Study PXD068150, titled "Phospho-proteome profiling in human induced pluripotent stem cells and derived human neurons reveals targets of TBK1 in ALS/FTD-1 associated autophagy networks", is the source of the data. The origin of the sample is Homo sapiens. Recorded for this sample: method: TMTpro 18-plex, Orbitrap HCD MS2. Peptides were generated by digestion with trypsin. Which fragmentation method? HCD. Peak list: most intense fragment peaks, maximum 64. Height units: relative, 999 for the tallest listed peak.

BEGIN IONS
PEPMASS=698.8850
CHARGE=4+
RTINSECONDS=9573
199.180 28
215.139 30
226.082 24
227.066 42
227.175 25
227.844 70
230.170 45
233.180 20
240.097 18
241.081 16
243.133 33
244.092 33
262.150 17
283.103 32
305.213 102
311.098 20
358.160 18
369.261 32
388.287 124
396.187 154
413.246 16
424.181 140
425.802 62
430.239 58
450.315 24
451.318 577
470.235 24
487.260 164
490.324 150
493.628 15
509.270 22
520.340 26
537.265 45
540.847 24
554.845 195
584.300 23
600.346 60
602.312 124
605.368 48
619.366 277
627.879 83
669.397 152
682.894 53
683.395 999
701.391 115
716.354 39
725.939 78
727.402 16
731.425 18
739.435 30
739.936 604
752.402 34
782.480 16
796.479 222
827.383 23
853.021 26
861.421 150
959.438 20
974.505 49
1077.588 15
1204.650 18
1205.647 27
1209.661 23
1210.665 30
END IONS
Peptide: [TMTpro]-K[TMTpro]LEEEQIILEDQNC[Trioxidation]K[TMTpro] (0.90)
PTMs: a TMTpro tag on the N-terminus, a TMTpro tag on K1, trioxidation on C14 and a TMTpro tag on K15
Chemical formula: C101[13C]21H205N23[15N]6O41S
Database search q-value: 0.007
Organism: Homo sapiens
Ion assignments: 199.180 [internal II-CO], 215.139 [internal LE-CO], 227.175 [internal II], 243.133 [internal LE], 244.092 [internal DQ], 305.213 [cleaved tag], 358.160 [internal LED], 369.261 [b1^2+], 425.802 [b2^2+], 451.318 [y1], 490.324 [b3^2+], 554.845 [b4^2+], 584.300 [y2-H2O], 602.312 [y2], 619.366 [b5^2+], 683.395 [b6^2+], 716.354 [y3], 731.425 [b7-NH3^2+], 739.936 [b7^2+], 796.479 [b8^2+], 827.383 [y4-NH3], 853.021 [b9^2+], 959.438 [y5]